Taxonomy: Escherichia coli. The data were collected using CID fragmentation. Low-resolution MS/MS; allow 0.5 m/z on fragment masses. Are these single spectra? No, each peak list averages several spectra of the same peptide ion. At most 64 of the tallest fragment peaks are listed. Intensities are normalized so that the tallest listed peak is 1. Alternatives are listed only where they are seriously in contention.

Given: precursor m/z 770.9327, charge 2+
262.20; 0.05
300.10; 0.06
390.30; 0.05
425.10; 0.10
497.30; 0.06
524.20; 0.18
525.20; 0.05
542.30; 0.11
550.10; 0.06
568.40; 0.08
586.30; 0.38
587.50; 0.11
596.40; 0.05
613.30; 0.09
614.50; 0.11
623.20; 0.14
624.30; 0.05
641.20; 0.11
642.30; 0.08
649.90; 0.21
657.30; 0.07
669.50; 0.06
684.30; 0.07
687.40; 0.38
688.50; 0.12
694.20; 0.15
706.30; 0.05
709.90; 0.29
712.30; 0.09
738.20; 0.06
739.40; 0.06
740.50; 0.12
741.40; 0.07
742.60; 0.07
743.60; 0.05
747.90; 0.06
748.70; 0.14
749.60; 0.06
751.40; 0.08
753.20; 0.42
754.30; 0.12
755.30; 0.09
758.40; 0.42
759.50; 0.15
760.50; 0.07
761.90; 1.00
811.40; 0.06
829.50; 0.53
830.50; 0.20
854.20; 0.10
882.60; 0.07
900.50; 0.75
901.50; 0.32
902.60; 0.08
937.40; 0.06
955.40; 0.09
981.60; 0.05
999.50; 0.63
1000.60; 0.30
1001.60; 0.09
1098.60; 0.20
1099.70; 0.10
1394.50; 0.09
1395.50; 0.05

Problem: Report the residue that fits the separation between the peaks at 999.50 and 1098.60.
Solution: Between the peaks lies a gap of 99.10, matching valine (V), for which the residue mass is 99.07.

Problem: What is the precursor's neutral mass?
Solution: M = (m/z − 1.00728) × 2 = 1539.851 Da.

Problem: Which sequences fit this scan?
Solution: ELAEVVAAATPVKDK, 99%

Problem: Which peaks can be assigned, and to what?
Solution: 262.20 is y2; 390.30 is y3; 425.10 is b4-H2O; 524.20 is b5-H2O; 542.30 is b5; 568.40 is y5-H2O; 586.30 is y5; 613.30 is a6; 614.50 is y12^2+; 623.20 is b6-H2O; 641.20 is b6; 649.90 is y13^2+; 669.50 is y6-H2O; 684.30 is a7; 687.40 is y6; 688.50 is y6 isotope; 706.30 is y14^2+; 712.30 is b7; 758.40 is y7; 759.50 is y7 isotope; 761.90 is parent-H2O^2+; 811.40 is y8-H2O; 829.50 is y8; 830.50 is y8 isotope; 882.60 is y9-H2O; 900.50 is y9; 901.50 is y9 isotope; 937.40 is b10-H2O; 955.40 is b10; 981.60 is y10-H2O; 999.50 is y10; 1000.60 is y10 isotope; 1098.60 is y11; 1099.70 is y11 isotope